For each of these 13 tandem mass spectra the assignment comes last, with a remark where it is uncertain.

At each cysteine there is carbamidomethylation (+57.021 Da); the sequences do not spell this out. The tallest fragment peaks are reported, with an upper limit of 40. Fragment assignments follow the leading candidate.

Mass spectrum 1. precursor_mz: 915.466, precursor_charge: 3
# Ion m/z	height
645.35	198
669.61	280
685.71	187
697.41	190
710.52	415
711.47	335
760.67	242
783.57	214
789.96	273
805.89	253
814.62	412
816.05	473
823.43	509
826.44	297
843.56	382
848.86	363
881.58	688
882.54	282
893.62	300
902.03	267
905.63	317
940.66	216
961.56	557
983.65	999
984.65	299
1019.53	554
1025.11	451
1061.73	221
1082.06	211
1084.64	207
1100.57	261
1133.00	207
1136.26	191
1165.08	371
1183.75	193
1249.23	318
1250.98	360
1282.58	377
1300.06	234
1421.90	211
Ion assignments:
- 710.52: b6
- 816.05: b14-H2O^2
- 823.43: b7
- 881.58: b15^2
- 961.56: y17^2
- 983.65: y9
- 984.65: y9+i
- 1025.11: b18^2
- 1183.75: b21-H2O^2
- 1249.23: b22^2
- 1300.06: b23^2
- 1421.90: b12
Candidate sequences:
1. AIPLWELPDQEEVQLADTMFGLTK: 0.60
2. anything else: 0.40
Observed mass: 2743.376 Da

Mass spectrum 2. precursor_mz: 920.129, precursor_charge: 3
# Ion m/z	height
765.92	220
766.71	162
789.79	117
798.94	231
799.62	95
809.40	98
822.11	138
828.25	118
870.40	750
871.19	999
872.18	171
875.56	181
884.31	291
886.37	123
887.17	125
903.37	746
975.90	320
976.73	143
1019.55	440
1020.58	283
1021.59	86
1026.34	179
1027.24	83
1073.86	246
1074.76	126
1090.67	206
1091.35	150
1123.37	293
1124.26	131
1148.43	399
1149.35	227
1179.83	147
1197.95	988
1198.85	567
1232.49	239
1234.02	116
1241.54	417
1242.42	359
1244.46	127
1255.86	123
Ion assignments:
- 809.40: y7
- 870.40: b16^2
- 884.31: y16^2
- 975.90: b18^2
- 1019.55: y9
- 1020.58: y9+i
- 1026.34: b19^2
- 1073.86: y19^2
- 1090.67: b20^2
- 1123.37: y20^2
- 1148.43: b21^2
- 1179.83: y21^2
- 1197.95: b22^2
- 1241.54: b23^2
Candidate sequences:
1. SGQQLVEIHPHLETGLPLTEDVSCV: 0.90
Modified residues: only the fixed ones
Monoisotopic mass: 2757.3643 Da
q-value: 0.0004
Observed mass: 2757.365 Da
Residues the ladder does not order: S1-Q4, E7-H9, P10-L16, P17-L18, C24-V25

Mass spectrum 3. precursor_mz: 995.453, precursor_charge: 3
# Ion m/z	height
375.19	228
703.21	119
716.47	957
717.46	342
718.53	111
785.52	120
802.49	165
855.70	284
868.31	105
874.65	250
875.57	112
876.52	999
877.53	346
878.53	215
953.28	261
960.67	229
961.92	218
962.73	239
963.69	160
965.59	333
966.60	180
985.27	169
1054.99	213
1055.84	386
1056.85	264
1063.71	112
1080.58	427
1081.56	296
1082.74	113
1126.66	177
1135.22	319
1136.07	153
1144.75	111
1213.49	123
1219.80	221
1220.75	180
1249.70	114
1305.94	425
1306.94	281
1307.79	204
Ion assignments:
- 375.19: y3
- 716.47: y6
- 717.46: y6+i
- 785.52: b7-NH3
- 802.49: b7
- 874.65: b15-H2O^2
- 876.52: y7
- 877.53: y7+i
- 953.28: y16^2
- 965.59: b8
- 966.60: b8+i
- 1054.99: b18^2
- 1080.58: b9
- 1081.56: b9+i
- 1135.22: b19^2
- 1219.80: y10
- 1220.75: y10+i
- 1305.94: b22^2
Candidate sequences:
1. VLNSCEVYDPATETWTELCPMIEAR: 0.90
Modified residues: only the fixed ones
Monoisotopic mass: 2983.3402 Da
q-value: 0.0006
Observed mass: 2983.337 Da
Residues the ladder does not order: V1-V7, P10-W15, T16-L18, P20-I22, E23-R25

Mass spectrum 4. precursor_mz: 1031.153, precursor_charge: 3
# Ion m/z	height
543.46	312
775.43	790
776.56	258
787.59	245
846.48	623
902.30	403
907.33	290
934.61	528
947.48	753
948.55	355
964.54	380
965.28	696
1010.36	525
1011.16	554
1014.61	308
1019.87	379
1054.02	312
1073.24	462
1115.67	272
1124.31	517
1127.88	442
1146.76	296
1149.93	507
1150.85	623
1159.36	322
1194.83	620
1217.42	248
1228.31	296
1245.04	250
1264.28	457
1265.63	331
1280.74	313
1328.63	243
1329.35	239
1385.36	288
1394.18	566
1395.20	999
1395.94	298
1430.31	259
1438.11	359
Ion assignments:
- 543.46: b9^2
- 775.43: y7
- 776.56: y7+i
- 846.48: y8
- 947.48: y9
- 948.55: y9+i
- 1073.24: b19^2
- 1159.36: b21^2
- 1280.74: y12 or b23^2
- 1328.63: b24-H2O^2
- 1385.36: b25-H2O^2
- 1394.18: b25^2
- 1438.11: b26^2
Candidate sequences:
1. KAMEEFFSDSGELVQIMMATANENLSAK: 0.90
Modified residues: none
Monoisotopic mass: 3090.4348 Da
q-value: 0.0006
Observed mass: 3090.437 Da
Residues the ladder does not order: K1-D9, S10-A19, N22-L25, A27-K28

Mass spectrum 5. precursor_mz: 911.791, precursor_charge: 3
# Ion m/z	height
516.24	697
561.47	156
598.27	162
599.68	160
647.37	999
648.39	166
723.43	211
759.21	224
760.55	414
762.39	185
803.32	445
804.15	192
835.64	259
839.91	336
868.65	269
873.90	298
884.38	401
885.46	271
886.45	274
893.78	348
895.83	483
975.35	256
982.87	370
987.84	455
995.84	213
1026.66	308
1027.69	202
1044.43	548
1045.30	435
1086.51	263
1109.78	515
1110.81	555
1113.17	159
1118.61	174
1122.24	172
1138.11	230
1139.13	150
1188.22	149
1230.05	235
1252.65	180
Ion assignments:
- 516.24: y6
- 647.37: y7
- 648.39: y7+i
- 760.55: y8
- 884.38: b8
- 885.46: b8+i
- 982.87: y19^2
- 987.84: b18^2
- 1026.66: b10
- 1027.69: b10+i
- 1044.43: b19^2
- 1109.78: b20^2
- 1252.65: b12
Candidate sequences:
1. TNQLEAINAALLGEDCFILMPTGGGK: 0.90
Modified residues: only the fixed ones
Monoisotopic mass: 2732.3513 Da
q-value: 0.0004
Observed mass: 2732.351 Da
Residues the ladder does not order: T1-I7, G13-I18, P21-K26

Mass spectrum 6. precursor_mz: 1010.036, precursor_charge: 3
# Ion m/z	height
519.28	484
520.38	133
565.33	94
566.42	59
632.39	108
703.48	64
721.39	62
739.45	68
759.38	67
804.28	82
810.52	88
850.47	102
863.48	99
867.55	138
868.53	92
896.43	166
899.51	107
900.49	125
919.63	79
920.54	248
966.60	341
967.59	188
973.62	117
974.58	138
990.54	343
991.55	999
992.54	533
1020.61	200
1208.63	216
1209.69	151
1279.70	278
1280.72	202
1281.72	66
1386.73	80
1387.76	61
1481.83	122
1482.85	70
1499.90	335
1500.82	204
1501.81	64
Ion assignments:
- 966.60: y23^3
- 991.55: y15^2
Candidate sequences:
1. MNDGSCNHMTCAVCGCEFCWLCMK: 0.60
2. anything else: 0.40
Observed mass: 3027.086 Da

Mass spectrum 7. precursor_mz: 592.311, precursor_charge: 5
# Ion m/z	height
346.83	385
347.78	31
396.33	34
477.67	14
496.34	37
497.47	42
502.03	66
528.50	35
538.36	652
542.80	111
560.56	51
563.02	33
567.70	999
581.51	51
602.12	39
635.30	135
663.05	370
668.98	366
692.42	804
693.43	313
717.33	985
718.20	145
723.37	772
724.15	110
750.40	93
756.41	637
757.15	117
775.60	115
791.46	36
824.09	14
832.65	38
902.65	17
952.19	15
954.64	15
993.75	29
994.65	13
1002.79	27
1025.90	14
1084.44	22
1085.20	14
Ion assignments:
- 396.33: y7^2
- 497.47: b4
- 668.98: b18^3 or y17^3
- 723.37: b19^3
- 757.15: b20^3
- 791.46: y7
- 832.65: b15^2
- 993.75: b18-H2O^2
- 1002.79: b18^2
- 1084.44: b19^2
Candidate sequences:
1. LRNIAKVASQVHAFQENPYTFSPDPK: 0.90
Modified residues: none
Monoisotopic mass: 2956.5195 Da
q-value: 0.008
Observed mass: 2956.519 Da
Residues the ladder does not order: L1-I4, A5-Q15, E16-P18, F21-K26

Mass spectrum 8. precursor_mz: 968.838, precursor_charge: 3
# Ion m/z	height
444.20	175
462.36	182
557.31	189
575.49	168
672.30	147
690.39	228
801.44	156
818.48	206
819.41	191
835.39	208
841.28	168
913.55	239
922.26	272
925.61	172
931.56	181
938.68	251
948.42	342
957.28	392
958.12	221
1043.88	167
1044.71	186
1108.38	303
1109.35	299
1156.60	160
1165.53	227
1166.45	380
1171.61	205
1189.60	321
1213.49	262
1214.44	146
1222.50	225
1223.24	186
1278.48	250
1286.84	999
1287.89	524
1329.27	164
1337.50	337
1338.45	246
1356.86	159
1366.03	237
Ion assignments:
- 444.20: y4-H2O
- 462.36: y4
- 557.31: y5-H2O
- 575.49: y5
- 672.30: y6-H2O
- 690.39: y6
- 801.44: y7-NH3
- 818.48: y7
- 922.26: b17^2
- 931.56: y8
- 1043.88: b19^2
- 1108.38: b20^2
- 1156.60: b21-H2O^2
- 1165.53: b21^2
- 1222.50: b22^2
- 1286.84: b23^2
- 1337.50: b24^2
- 1356.86: b25-H2O^2
- 1366.03: b25^2 or y25-H2O^2
Candidate sequences:
1. RQITASELLSSAIITEEMLQDLETGR: 0.90
Modified residues: none
Monoisotopic mass: 2903.4910 Da
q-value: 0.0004
Observed mass: 2903.492 Da
Residues the ladder does not order: R1-E17, G25-R26

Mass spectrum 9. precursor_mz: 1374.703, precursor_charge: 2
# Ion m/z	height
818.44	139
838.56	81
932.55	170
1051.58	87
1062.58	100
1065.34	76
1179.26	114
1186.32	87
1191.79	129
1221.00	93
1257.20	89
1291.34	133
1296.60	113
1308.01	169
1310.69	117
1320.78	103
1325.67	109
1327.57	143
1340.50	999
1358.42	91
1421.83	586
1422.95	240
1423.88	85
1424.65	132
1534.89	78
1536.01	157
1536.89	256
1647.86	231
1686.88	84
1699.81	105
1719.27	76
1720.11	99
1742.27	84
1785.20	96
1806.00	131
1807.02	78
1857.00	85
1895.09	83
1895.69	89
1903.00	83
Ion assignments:
- 818.44: y7
- 838.56: b8-H2O
- 1062.58: y9
- 1191.79: y10
- 1310.69: b13-NH3 or y24^2
- 1320.78: y11
- 1327.57: b13
- 1421.83: y12
- 1422.95: y12+i
- 1534.89: y13
- 1647.86: y14
- 1686.88: b16
- 1806.00: y16
- 1807.02: y16+i
Candidate sequences:
1. QITASELLSSAIITEEMLQDLETGR: 0.90
Modified residues: none
Monoisotopic mass: 2747.3899 Da
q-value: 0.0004
Observed mass: 2747.391 Da
Residues the ladder does not order: Q1-S9, S10-A11, M17-L18, Q19-R25

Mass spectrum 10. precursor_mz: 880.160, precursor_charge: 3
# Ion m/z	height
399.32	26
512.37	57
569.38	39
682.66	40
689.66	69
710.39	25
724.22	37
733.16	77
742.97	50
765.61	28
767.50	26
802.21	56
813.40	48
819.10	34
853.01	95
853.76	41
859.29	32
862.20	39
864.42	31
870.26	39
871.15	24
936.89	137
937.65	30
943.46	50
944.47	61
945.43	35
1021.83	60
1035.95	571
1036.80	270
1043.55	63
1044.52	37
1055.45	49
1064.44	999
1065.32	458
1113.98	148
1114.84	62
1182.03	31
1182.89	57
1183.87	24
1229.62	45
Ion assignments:
- 512.37: b5
- 569.38: b6
- 767.50: b8
- 802.21: y15^2
- 864.42: b9
- 936.89: y18^2
- 1035.95: y20^2
- 1064.44: y21^2
- 1113.98: y22^2
Candidate sequences:
1. ALDLVGPTPATPAAPGERNPVVLLNR: 0.90
Modified residues: none
Monoisotopic mass: 2637.4602 Da
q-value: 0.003
Observed mass: 2637.458 Da
Residues the ladder does not order: A1-L4, P7-T8, A10-T11, P12-R26

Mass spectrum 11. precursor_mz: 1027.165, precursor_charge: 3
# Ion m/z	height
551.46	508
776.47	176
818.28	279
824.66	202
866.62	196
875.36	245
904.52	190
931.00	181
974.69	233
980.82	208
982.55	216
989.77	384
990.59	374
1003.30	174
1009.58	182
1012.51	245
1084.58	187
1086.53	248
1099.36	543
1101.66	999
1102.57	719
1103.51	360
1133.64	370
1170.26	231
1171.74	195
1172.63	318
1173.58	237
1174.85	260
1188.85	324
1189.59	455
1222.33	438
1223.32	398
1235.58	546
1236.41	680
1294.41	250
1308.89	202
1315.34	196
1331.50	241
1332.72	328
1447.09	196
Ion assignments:
- 551.46: y9^2
- 818.28: y7 or b15^2
- 875.36: y15^2
- 989.77: y17^2
- 1084.58: b10-H2O or y9-NH3
- 1101.66: y9
- 1172.63: y10
- 1173.58: y10+i
- 1188.85: b21^2
- 1315.34: y23^2
- 1331.50: b12
- 1332.72: y11
- 1447.09: y25^2
Candidate sequences:
1. VSTYTNAFAFTQFGVLCAPWNGLLMDR: 0.90
Modified residues: only the fixed ones
Monoisotopic mass: 3078.4732 Da
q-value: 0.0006
Observed mass: 3078.473 Da
Residues the ladder does not order: V1-S2, T3-Y4, T5-F10, T11-Q12, F13-L16, P19-N21, G22-R27

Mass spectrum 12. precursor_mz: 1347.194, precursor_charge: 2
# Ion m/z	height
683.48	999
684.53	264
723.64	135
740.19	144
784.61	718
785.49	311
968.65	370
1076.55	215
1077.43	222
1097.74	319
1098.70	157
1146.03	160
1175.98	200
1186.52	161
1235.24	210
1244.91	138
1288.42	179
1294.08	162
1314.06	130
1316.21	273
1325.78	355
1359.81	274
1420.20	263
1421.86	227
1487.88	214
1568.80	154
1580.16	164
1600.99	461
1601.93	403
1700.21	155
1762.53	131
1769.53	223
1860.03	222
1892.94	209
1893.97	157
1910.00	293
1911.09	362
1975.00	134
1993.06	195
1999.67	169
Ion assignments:
- 683.48: y6
- 684.53: y6+i
- 784.61: y7
- 785.49: y7+i
- 968.65: y9
- 1076.55: b10-NH3
- 1097.74: y10
- 1098.70: y10+i
- 1244.91: y11
- 1359.81: y12
- 1487.88: y13
- 1568.80: a14
- 1600.99: y14
- 1601.93: y14+i
- 1700.21: y15
- 1860.03: y16
- 1892.94: b17-NH3
- 1893.97: b17-NH3+i
- 1910.00: b17
- 1911.09: b17+i
- 1993.06: b18-H2O
Candidate sequences:
1. ILGNTFGMCVLQDFEALTPNLLAR: 0.90
Modified residues: only the fixed ones
Monoisotopic mass: 2692.3717 Da
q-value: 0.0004
Observed mass: 2692.373 Da
Residues the ladder does not order: I1-M8, A16-L17, P19-R24

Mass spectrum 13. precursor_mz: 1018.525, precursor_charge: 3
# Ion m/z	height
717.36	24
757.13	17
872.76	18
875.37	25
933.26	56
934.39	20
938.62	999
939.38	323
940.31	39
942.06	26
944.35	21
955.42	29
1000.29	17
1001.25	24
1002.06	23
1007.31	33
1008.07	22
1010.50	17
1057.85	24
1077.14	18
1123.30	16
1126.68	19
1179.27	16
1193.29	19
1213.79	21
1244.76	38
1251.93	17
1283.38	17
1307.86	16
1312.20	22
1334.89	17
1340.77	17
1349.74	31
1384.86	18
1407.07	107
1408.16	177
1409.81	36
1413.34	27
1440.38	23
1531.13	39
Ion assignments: none
Candidate sequences: not identified
Observed mass: 3052.553 Da

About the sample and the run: Species listed for the study: Homo sapiens and Mus musculus. The study asks how polyglutamine-expanded huntingtin disrupts translation, leading to ribosome pausing, collisions and eIF5A depletion in Huntington's disease models. Proteomics was done on isolated polysomes, including RNase-digested polysomes, and on detergent-resistant aggregate fractions from HD mouse brain and cultured cells. Protease: trypsin. Fragment m/z values are accurate only to about 0.5.